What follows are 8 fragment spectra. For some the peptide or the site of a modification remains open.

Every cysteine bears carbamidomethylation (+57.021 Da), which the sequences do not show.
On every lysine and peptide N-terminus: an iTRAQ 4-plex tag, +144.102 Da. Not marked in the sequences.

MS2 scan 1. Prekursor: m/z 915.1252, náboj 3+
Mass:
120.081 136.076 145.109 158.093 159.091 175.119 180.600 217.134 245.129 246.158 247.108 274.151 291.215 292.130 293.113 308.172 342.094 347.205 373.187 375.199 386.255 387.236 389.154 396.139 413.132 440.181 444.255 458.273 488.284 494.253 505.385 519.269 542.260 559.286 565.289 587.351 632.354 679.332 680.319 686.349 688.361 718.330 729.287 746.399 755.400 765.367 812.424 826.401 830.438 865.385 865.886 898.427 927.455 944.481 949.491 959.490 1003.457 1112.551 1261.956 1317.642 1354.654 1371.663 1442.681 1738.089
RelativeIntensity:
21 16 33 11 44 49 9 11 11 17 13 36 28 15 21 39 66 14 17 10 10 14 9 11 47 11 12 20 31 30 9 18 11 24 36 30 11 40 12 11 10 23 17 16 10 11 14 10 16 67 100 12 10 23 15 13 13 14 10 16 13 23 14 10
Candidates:
* ETLVQDNIQWPTGLAVDYHNER with an M+1 precursor (highly likely)
Elemental formula: C118[13C]3H184N33[15N]O39
Neutral mass: 2742.354 Da (M+1 peak)
Peaks accounted for:
- 136.076: immonium Y
- 145.109: intact tag
- 158.093: y1-NH3
- 159.091: immonium W
- 175.119: y1
- 246.158: a1
- 274.151: b1
- 347.205: a2
- 375.199: b2
- 488.284: b3
- 587.351: b4
- 718.330: y5
- 812.424: b6-H2O
- 830.438: b6
- 927.455: b7-NH3
- 944.481: b7
- 1003.457: y8
- 1371.663: y12

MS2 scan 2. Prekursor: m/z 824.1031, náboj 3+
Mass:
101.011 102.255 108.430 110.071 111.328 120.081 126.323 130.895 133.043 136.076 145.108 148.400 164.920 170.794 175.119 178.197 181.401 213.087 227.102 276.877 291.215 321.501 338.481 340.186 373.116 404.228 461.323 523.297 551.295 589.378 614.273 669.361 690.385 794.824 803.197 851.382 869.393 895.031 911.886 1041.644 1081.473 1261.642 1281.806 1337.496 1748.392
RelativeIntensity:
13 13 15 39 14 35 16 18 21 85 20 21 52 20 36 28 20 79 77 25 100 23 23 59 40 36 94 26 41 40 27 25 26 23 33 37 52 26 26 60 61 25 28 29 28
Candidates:
* ASTFCGTPDYIAPEILQGLK with an M+1 precursor (highly likely)
Elemental formula: C106[13C]6H177N25[15N]2O33S
Neutral mass: 2469.287 Da (M+1 peak)
Peaks accounted for:
- 120.081: immonium F
- 133.043: immonium C(cam)
- 136.076: immonium Y
- 145.108: intact tag
- 291.215: y1
- 340.186: internal PEI
- 404.228: b3
- 461.323: y3
- 523.297: a4
- 551.295: b4
- 589.378: y4
- 851.382: b7-H2O
- 869.393: b7
- 1041.644: y8
- 1081.473: b9

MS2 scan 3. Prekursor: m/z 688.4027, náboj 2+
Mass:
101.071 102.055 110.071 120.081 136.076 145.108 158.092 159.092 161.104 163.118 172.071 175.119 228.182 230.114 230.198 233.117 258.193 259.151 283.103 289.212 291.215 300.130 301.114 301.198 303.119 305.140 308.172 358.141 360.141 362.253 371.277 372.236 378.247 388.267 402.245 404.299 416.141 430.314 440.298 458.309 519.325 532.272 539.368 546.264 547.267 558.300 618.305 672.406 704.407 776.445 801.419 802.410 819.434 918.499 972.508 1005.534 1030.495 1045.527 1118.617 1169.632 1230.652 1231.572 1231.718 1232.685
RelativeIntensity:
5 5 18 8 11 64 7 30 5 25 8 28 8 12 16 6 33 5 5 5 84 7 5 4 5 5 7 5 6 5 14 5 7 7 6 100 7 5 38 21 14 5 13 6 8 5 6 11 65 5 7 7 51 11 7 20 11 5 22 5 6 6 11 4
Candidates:
* ILSVN(+0.98)GQDLK (almost certain)
Elemental formula: C55[13C]6H106N14[15N]2O19
Error: -3.9 ppm
Neutral mass: 1374.791 Da
Peaks accounted for:
- 101.071: immonium Q
- 145.108: intact tag
- 230.198: a1
- 258.193: b1
- 291.215: y1
- 301.114: internal N(+0.98)GQ
- 371.277: b2
- 404.299: y2
- 416.141: internal N(+0.98)GQD
- 430.314: a3
- 440.298: b3-H2O
- 458.309: b3
- 519.325: y3
- 539.368: b4-H2O
- 672.406: b5
- 704.407: y5
- 801.419: y6-H2O
- 802.410: y6-NH3
- 819.434: y6
- 918.499: y7
- 972.508: b8
- 1005.534: y8
- 1118.617: y9

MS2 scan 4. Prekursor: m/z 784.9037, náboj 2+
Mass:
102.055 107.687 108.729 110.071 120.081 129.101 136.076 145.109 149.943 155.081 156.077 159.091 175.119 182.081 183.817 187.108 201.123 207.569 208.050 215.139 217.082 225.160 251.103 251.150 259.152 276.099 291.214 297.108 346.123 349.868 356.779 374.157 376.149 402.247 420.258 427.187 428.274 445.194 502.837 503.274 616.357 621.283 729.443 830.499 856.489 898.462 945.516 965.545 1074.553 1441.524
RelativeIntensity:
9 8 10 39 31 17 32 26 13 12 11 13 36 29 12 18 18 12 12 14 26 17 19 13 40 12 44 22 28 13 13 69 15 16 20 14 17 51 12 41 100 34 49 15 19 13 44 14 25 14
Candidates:
* NPFLITDEVVDY (almost certain)
Elemental formula: C70[13C]3H109N14[15N]O23
Error: +2.3 ppm
Neutral mass: 1567.793 Da
Peaks accounted for:
- 102.055: immonium E
- 120.081: immonium F
- 136.076: immonium Y
- 145.109: intact tag
- 182.081: y1
- 259.152: b1
- 297.108: y2
- 346.123: internal TDE
- 445.194: internal TDEV
- 503.274: b3
- 616.357: b4
- 729.443: b5
- 945.516: b7
- 1074.553: b8

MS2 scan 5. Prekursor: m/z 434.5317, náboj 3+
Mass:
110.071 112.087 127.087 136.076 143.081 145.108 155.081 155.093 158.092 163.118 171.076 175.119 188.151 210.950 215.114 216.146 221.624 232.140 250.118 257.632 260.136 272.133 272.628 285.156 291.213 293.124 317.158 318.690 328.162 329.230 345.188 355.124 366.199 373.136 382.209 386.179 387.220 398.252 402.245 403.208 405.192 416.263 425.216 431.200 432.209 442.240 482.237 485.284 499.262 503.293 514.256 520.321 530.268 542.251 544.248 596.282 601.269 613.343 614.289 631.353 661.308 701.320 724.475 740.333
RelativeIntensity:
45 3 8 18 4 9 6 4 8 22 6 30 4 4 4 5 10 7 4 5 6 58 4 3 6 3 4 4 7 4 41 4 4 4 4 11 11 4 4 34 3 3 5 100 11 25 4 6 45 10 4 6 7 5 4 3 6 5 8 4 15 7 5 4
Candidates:
* DGNP(+15.99)GSDGPP(+15.99)GR (more likely than not)
Neutral mass: 1300.573 Da
Peaks accounted for:
- 112.087: immonium R-NH3
- 127.087: internal GP-CO
- 143.081: internal P(+15.99)G-CO
- 145.108: intact tag
- 155.081: internal GP
- 158.092: y1-NH3
- 171.076: internal P(+15.99)G
- 175.119: y1
- 215.114: y2-NH3
- 221.624: y4++
- 232.140: y2
- 260.136: b1
- 317.158: b2
- 328.162: y3-NH3
- 345.188: y3
- 373.136: internal P(+15.99)GSD
- 403.208: a3
- 425.216: y4-NH3
- 431.200: b3
- 442.240: y4
- 482.237: y5-NH3
- 499.262: y5
- 544.248: b4
- 596.282: y6-H2O
- 601.269: b5
- 614.289: y6
- 701.320: y7
- 740.333: y8-H2O

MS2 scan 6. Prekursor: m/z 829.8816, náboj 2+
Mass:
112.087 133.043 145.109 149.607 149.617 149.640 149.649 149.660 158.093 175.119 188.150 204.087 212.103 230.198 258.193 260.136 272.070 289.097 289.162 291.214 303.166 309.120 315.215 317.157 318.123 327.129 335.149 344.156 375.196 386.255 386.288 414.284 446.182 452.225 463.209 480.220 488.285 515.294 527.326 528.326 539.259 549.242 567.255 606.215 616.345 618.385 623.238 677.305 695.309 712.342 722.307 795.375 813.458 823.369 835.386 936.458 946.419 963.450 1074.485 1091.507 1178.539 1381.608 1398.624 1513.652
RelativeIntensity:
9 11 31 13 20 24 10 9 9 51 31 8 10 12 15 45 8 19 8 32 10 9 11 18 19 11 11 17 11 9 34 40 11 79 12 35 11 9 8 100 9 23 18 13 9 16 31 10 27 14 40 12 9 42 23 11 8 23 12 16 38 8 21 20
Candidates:
* DGYSQQIVCQCR with an M+1 precursor (almost certain)
Elemental formula: C64[13C]3H108N21[15N]O23S2
Neutral mass: 1657.749 Da (M+1 peak)
Peaks accounted for:
- 112.087: immonium R-NH3
- 133.043: immonium C(cam)
- 145.109: intact tag
- 158.093: y1-NH3
- 175.119: y1
- 260.136: b1
- 289.097: internal CQ
- 289.162: a2
- 317.157: b2
- 318.123: y2-NH3
- 335.149: y2
- 344.156: internal SQQ
- 446.182: y3-NH3
- 452.225: a3
- 463.209: y3
- 480.220: b3
- 539.259: a4
- 549.242: b4-H2O
- 567.255: b4
- 606.215: y4-NH3
- 623.238: y4
- 677.305: b5-H2O
- 695.309: b5
- 722.307: y5
- 795.375: a6
- 823.369: b6
- 835.386: y6
- 936.458: b7
- 946.419: y7-NH3
- 963.450: y7
- 1074.485: y8-NH3
- 1091.507: y8
- 1178.539: y9
- 1381.608: y11-NH3
- 1398.624: y11

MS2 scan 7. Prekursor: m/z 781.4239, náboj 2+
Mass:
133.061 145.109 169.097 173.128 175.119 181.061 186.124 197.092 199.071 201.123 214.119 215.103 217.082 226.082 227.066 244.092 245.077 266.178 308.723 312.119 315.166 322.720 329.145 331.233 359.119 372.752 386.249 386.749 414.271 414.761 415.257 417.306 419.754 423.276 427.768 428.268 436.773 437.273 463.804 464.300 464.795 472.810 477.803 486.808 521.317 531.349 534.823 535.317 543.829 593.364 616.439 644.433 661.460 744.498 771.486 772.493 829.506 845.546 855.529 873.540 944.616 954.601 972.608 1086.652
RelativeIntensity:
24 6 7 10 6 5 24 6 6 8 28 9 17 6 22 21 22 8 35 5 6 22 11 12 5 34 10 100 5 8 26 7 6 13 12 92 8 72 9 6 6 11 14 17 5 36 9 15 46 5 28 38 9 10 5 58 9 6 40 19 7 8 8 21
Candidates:
* KNLQTVNVDEN (almost certain)
Elemental formula: C60[13C]6H112N18[15N]2O23
Error: -1.2 ppm
Neutral mass: 1560.833 Da
Peaks accounted for:
- 133.061: y1
- 145.109: intact tag
- 173.128: internal TV-CO
- 186.124: internal VN-CO
- 201.123: internal TV
- 214.119: internal VN
- 215.103: internal VD
- 244.092: y2-H2O
- 245.077: y2-NH3
- 315.166: internal TVN
- 329.145: internal NVD
- 359.119: y3-H2O
- 417.306: b1
- 428.268: b5-H2O++
- 437.273: b5++
- 477.803: b6-H2O++
- 486.808: b6++
- 531.349: b2
- 534.823: b7-H2O++
- 535.317: b7-NH3++
- 543.829: b7++
- 593.364: b8++
- 616.439: a3
- 644.433: b3
- 744.498: a4
- 772.493: b4
- 845.546: a5
- 855.529: b5-H2O
- 873.540: b5
- 944.616: a6
- 954.601: b6-H2O
- 972.608: b6
- 1086.652: b7

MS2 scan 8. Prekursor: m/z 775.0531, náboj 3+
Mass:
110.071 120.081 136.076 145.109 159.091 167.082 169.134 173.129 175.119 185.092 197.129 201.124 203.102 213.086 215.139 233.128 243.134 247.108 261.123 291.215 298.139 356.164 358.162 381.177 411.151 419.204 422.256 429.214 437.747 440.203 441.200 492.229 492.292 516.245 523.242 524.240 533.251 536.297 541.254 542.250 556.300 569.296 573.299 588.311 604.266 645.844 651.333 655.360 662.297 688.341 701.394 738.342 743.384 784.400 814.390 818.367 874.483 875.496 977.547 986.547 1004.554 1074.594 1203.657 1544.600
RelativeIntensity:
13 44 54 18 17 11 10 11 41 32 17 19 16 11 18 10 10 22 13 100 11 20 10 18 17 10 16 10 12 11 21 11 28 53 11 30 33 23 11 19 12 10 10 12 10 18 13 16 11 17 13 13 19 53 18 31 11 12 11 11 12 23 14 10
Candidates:
* CIDPISCEEPYLLIGENR with an M+1 precursor (more likely than not)
Neutral mass: 2322.137 Da (M+1 peak)
Peaks accounted for:
- 136.076: immonium Y
- 145.109: intact tag
- 175.119: y1
- 533.251: b3
- 588.311: y5
- 701.394: y6
- 738.342: y12-NH3++
- 743.384: b5
- 977.547: y8
- 1074.594: y9

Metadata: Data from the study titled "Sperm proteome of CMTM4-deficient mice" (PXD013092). Organism of origin: Mus musculus. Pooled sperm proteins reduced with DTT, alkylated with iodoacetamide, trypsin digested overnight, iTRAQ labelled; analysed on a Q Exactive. Experimental condition: material: sperm; itraq mix: Cmtm4 knockout and wild type. Enzymatic digestion was performed using trypsin. Recorded on Q Exactive.